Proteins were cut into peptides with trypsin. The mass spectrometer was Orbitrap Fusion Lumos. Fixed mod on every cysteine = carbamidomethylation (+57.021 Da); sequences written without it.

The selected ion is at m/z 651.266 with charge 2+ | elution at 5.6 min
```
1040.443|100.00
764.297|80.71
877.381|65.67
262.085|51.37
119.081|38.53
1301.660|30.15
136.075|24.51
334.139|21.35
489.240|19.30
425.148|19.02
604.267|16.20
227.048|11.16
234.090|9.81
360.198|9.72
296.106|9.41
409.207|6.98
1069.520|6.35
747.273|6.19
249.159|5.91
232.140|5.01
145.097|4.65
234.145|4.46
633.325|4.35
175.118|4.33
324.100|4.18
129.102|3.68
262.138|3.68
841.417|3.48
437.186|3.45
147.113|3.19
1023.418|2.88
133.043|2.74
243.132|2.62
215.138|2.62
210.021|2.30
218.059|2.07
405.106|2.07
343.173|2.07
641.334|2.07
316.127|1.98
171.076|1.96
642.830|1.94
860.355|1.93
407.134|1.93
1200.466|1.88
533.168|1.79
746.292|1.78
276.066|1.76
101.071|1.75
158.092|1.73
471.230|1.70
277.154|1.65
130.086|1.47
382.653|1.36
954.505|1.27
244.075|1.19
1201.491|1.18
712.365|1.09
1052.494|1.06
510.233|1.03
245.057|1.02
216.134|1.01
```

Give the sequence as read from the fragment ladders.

Given a precursor m/z of 651.266 and a charge of 2+, the neutral mass equals 1300.517 Da.

y ions: C-terminus first, starting mass water plus a proton (19.018):
y1 175.118: +156.100 = R
y2 232.140: +57.022 = G
y3 360.198: +128.058 = Q
y4 489.240: +129.042 = E
y5 604.267: +115.027 = D
y6 764.297: +160.030 = C(+57.02)
y7 877.381: +113.084 = L/I
y8 1040.443: +163.062 = Y
y9 1200.466: +160.023 = C(+57.02)
Intact peptide (MH+) less the final y ion: 101.06 = T

Starting from a proton (1.007), the b series reads from the N-terminus:
b2 262.085: +261.078 = a gap that could be C(+57.02) + T, or M(+15.99) + N
b3 425.148: +163.063 = Y

Spectrum assigned to TCYICDEQGR (calc. 1300.518 Da). These steps cannot tell L from I.

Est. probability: 0.99
Ion assignments:
imm(Q): 101.071
imm(C(cam)): 133.043
imm(Y): 136.075
y1-NH3: 158.092
y1: 175.118
y2: 232.140
a2: 234.090
b2-H2O: 244.075
internal YI-CO: 249.159
b2: 262.085
internal CD: 276.066
internal YI: 277.154
internal CY-CO: 296.106
internal CY: 324.100
y3-NH3: 343.173
y3: 360.198
y6²⁺: 382.653
internal CDE: 405.106
b3-H2O: 407.134
b3: 425.148
internal CYI: 437.186
y4-H2O: 471.230
y4: 489.240
internal CDEQ: 533.168
y5: 604.267
y6-H2O: 746.292
y6-NH3: 747.273
y6: 764.297
y7-NH3: 860.355
y7: 877.381
y8-NH3: 1023.418
y8: 1040.443
y9: 1200.466